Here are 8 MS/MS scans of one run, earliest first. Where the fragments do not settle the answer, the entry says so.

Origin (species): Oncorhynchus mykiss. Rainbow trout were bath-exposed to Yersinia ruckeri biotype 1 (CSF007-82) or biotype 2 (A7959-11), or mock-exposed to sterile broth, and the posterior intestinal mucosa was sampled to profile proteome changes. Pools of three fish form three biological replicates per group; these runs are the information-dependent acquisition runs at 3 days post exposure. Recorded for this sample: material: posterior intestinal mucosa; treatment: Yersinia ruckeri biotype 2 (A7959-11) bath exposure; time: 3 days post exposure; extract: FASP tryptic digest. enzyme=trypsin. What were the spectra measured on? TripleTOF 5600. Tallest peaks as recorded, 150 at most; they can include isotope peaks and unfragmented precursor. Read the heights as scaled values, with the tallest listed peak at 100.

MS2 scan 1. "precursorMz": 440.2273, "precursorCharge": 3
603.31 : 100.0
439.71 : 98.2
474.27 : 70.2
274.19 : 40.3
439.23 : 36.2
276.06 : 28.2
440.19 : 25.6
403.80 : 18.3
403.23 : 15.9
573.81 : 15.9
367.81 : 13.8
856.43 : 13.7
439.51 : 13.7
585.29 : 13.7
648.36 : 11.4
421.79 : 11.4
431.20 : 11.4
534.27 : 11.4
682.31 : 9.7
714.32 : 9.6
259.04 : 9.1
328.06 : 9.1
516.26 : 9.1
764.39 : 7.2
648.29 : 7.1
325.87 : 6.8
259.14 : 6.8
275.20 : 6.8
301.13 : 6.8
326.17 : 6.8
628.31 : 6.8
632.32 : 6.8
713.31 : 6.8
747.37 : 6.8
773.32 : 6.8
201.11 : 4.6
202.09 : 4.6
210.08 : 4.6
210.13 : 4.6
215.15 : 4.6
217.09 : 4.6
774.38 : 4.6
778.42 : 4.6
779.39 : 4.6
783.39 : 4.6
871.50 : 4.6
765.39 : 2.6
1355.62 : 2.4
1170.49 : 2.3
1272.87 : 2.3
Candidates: none found

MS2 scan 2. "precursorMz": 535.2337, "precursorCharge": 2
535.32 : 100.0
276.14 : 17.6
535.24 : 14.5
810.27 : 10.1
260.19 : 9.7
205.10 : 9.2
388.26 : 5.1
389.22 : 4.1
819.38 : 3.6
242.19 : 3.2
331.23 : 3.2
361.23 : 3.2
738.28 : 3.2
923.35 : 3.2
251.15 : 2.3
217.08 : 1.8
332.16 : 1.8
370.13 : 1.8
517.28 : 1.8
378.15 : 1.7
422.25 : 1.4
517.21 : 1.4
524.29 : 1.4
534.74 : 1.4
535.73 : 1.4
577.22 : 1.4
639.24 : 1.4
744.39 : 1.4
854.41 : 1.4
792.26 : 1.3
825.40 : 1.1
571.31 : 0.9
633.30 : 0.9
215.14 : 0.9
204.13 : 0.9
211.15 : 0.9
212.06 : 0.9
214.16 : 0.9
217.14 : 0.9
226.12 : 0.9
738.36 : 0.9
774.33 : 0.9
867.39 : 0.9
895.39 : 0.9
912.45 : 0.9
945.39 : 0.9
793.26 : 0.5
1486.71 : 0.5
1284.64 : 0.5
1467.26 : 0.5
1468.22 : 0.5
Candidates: no peptide assigned

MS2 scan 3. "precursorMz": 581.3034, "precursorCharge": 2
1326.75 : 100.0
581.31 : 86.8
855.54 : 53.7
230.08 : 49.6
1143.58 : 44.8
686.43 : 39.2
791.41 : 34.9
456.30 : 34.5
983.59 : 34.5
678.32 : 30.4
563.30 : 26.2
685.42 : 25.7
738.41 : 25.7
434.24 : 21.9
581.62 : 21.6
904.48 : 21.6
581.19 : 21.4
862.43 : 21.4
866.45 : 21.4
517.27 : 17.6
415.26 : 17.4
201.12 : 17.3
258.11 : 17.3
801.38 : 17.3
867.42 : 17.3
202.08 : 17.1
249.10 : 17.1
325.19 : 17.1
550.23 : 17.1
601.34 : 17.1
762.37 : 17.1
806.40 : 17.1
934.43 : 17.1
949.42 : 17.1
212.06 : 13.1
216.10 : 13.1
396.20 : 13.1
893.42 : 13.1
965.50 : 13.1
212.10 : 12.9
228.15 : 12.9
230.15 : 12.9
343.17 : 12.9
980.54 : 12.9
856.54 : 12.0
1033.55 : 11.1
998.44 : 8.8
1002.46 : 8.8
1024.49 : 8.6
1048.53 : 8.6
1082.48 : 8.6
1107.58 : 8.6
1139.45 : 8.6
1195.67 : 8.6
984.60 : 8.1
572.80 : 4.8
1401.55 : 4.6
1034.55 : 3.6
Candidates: {"QEILDEMRK": 0.75}
Assignments: y6 = 791.41; y5 = 678.32; y4 = 563.30; y7 = 904.48; y8^2 = 517.27; b2 = 258.11; y6^2 = 396.20; y8 = 1033.55; b8-NH3 = 998.44; precursor-NH3^2 = 572.80; y8 M+1 = 1034.55

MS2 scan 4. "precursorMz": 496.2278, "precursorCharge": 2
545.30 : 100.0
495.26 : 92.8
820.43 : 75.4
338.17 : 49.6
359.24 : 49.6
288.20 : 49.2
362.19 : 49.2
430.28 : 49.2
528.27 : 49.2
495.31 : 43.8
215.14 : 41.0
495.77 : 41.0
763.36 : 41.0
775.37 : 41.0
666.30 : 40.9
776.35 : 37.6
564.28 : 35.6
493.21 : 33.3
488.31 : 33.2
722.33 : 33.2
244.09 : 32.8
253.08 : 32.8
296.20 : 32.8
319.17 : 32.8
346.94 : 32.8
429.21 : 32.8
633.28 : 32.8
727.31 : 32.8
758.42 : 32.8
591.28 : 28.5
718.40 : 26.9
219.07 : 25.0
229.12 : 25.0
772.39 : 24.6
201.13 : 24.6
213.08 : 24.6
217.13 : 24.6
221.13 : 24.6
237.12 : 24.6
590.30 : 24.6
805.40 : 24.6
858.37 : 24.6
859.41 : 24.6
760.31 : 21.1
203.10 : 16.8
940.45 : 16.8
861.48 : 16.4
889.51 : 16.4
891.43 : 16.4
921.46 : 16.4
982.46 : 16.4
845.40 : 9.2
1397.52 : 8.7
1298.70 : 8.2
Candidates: unassigned

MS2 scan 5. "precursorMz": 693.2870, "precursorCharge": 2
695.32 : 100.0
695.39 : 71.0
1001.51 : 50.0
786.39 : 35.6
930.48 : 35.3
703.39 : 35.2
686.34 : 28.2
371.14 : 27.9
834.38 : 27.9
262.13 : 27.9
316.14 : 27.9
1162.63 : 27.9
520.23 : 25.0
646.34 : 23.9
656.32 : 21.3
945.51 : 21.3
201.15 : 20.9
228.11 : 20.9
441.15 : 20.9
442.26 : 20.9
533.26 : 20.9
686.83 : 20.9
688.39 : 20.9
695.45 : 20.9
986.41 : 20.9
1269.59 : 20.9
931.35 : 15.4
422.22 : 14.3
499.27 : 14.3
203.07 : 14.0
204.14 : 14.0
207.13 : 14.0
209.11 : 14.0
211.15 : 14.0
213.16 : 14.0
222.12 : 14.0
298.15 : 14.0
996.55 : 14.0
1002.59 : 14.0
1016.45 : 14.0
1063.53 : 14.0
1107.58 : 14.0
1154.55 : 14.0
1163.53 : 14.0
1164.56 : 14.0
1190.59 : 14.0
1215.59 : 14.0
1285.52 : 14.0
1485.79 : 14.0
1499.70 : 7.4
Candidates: none found

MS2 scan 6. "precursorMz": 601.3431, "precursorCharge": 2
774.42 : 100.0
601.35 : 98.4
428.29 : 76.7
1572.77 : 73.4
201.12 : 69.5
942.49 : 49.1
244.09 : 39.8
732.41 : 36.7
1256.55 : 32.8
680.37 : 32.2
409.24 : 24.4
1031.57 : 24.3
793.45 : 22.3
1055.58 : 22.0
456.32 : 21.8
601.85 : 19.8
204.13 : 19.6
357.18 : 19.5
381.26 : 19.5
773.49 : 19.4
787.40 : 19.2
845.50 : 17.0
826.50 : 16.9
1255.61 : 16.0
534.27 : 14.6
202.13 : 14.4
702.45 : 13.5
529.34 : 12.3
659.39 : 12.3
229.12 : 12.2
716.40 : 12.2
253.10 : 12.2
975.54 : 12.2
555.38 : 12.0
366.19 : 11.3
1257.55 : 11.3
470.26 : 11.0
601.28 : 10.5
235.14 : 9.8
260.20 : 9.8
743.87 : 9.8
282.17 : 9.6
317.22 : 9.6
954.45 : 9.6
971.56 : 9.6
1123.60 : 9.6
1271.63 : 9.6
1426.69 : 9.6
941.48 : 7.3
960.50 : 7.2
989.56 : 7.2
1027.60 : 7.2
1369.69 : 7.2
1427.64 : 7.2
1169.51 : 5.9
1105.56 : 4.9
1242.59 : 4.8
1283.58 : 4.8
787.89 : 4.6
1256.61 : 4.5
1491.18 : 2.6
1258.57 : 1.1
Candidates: {"AVEEAFVPVIK": 0.90}
Elemental formula: C57H92N12O16; Theoretical neutral mass: 1200.6754 Da
Assignments: b9 = 942.49; y9 = 1031.57; b10 = 1055.58; y4 = 456.32; y7 = 773.49; y6 = 702.45; y5 = 555.38; y2 = 260.20

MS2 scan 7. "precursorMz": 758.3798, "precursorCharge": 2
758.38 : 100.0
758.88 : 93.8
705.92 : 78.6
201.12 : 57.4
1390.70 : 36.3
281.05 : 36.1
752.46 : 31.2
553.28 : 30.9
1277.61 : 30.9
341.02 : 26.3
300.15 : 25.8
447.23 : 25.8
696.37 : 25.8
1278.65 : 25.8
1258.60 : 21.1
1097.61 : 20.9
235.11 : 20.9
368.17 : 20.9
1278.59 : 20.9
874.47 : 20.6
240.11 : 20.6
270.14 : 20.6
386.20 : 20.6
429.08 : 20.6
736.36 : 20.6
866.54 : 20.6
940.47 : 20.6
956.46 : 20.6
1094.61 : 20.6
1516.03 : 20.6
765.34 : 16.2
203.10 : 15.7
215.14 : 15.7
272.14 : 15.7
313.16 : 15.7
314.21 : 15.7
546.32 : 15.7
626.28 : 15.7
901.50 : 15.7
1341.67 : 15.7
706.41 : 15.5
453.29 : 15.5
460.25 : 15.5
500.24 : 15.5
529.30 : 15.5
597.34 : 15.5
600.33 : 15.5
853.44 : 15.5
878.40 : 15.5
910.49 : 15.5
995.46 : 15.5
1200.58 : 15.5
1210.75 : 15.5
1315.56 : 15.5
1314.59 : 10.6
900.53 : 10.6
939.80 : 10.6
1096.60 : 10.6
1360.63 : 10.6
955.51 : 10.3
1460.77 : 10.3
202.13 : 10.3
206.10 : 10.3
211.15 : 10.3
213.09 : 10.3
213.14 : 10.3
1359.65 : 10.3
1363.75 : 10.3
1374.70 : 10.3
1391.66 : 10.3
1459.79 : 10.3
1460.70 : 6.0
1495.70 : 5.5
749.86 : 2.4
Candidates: none found

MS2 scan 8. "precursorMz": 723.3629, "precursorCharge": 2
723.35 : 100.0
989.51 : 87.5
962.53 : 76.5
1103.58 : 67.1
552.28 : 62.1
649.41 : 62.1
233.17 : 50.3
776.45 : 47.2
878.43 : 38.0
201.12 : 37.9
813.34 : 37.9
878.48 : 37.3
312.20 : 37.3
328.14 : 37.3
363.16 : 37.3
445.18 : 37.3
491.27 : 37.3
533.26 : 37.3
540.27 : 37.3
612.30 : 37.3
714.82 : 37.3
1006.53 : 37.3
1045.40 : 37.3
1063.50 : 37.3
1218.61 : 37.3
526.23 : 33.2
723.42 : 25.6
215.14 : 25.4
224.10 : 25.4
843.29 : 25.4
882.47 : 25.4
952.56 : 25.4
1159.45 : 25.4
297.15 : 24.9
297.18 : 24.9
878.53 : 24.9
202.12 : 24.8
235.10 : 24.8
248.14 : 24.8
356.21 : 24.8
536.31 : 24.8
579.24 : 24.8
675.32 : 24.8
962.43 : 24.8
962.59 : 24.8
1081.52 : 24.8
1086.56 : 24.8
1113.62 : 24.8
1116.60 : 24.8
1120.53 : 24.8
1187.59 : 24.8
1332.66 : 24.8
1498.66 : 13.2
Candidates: unidentified